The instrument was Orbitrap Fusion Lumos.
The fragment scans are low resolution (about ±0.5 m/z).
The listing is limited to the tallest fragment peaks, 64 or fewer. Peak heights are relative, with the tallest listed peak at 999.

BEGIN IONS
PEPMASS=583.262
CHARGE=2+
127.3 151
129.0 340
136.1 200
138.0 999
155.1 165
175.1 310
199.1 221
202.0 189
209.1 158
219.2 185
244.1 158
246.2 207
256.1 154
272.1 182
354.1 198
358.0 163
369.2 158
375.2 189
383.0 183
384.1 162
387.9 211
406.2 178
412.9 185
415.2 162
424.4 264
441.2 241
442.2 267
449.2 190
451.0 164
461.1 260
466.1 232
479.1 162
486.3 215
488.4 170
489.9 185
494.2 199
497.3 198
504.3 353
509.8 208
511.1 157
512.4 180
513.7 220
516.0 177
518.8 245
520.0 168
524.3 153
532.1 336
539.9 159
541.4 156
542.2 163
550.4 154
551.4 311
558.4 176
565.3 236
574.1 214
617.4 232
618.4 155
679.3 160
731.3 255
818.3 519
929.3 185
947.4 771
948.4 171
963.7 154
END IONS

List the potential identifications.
{"AM[Oxidation]ESNLEEAR": "high"}

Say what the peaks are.
y1 = 175.1, b2 = 219.2, y2 = 246.2, y3 = 375.2, y4 = 504.3, y5 = 617.4, y6 = 731.3, y7 = 818.3, y8 = 947.4, y8 isotope = 948.4

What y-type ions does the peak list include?
y1, y2, y3, y4, y5, y6, y7 and y8.